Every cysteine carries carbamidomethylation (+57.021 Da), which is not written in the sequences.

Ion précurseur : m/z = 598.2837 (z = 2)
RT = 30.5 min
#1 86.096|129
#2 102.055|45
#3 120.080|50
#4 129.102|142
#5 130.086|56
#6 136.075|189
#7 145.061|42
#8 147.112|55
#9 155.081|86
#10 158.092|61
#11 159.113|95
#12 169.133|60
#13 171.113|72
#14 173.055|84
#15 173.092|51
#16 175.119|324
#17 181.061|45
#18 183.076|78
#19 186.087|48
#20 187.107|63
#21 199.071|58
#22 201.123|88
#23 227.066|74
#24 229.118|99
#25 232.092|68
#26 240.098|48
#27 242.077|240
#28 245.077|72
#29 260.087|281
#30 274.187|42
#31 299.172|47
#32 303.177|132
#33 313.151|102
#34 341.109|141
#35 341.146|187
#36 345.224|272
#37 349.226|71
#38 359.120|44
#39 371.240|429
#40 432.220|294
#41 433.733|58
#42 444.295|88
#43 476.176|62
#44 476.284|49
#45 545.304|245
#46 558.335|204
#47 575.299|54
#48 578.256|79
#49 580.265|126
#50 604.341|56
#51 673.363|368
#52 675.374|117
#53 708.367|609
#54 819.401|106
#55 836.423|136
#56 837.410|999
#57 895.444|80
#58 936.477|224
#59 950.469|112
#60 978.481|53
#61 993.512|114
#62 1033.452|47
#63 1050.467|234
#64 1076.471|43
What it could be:
1. DGSVEYIEQR | 99%
PTMs: none; Molecular formula: C50H78N14O20; Theoretical neutral mass: 1194.5517 Da; Bond coverage: 8 of 9; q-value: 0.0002; Order not shown by the fragments: D1-G2
Fragment assignments:
#1 86.096|129 "imm L/I"
#2 102.055|45 "imm E"
#3 120.080|50 "?"
#4 129.102|142 "?"
#5 130.086|56 "?"
#6 136.075|189 "imm Y"
#7 145.061|42 "a2"
#8 147.112|55 "?"
#9 155.081|86 "?"
#10 158.092|61 "y1-NH3"
#11 159.113|95 "int. SV-CO"
#12 169.133|60 "?"
#13 171.113|72 "?"
#14 173.055|84 "b2"
#15 173.092|51 "?"
#16 175.119|324 "y1"
#17 181.061|45 "?"
#18 183.076|78 "?"
#19 186.087|48 "?"
#20 187.107|63 "int. SV"
#21 199.071|58 "?"
#22 201.123|88 "int. VE-CO"
#23 227.066|74 "?"
#24 229.118|99 "int. VE"
#25 232.092|68 "a3"
#26 240.098|48 "?"
#27 242.077|240 "b3-H2O"
#28 245.077|72 "?"
#29 260.087|281 "b3"
#30 274.187|42 "?"
#31 299.172|47 "?"
#32 303.177|132 "y2"
#33 313.151|102 "?"
#34 341.109|141 "?"
#35 341.146|187 "b4-H2O"
#36 345.224|272 "?"
#37 349.226|71 "?"
#38 359.120|44 "?"
#39 371.240|429 "?"
#40 432.220|294 "y3"
#41 433.733|58 "?"
#42 444.295|88 "?"
#43 476.176|62 "?"
#44 476.284|49 "?"
#45 545.304|245 "y4"
#46 558.335|204 "?"
#47 575.299|54 "?"
#48 578.256|79 "?"
#49 580.265|126 "?"
#50 604.341|56 "?"
#51 673.363|368 "?"
#52 675.374|117 "?"
#53 708.367|609 "y5"
#54 819.401|106 "y6-H2O"
#55 836.423|136 "?"
#56 837.410|999 "y6"
#57 895.444|80 "?"
#58 936.477|224 "y7"
#59 950.469|112 "?"
#60 978.481|53 "?"
#61 993.512|114 "?"
#62 1033.452|47 "?"
#63 1050.467|234 "?"
#64 1076.471|43 "?"

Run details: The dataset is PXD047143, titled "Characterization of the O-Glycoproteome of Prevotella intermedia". The material is from Prevotella intermedia ATCC 25611 = DSM 20706. Sample details: strain: ATCC 25611. Proteins were digested with trypsin. The instrument in this experiment was Orbitrap Fusion Lumos.